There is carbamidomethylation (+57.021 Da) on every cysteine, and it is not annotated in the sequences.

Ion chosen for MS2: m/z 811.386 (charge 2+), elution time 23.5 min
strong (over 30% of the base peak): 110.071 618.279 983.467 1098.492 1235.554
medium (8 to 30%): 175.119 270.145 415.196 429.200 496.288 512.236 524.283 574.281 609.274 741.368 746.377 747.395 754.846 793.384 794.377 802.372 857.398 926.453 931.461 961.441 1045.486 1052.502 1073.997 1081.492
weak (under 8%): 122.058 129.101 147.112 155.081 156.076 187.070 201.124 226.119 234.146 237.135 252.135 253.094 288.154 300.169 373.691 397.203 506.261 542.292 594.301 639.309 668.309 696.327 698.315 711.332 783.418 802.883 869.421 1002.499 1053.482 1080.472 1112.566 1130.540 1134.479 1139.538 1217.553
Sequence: LSSVHN[Deamidated]GGGAFGAAGYR
Match confidence: firm
Molecular formula: C70H104N22O23 | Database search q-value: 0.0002 | Species: Bos taurus | Precursor neutral mass: 1620.757 Da | Order taken from the database: G9-A10, G12-Y16
Ions assigned:
mz,ion
1098.49,y12+
618.28,y13++
983.47,y11+
1235.55,y13+
110.07,imm H
270.15,b3-H2O+
175.12,y1+
496.29,a5+
524.28,b5+
926.45,y10+
802.37,parent-H2O++
754.85,y16++
741.37,y7+
639.31,b6+
201.12,b2+
711.33,y15++
253.09,internal HN[Deamidated]
869.42,y9+
802.88,parent-NH3++
237.14,internal VH
288.15,b3+
696.33,b7+
594.30,y6+

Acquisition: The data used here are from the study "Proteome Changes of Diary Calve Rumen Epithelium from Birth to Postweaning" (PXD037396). Taxonomy: Bos taurus. Recorded for this sample: strain: Holstein; material: rumen epithelium. The protease here was trypsin. Mass spectrometer: Q Exactive HF. Fragmentation method: HCD.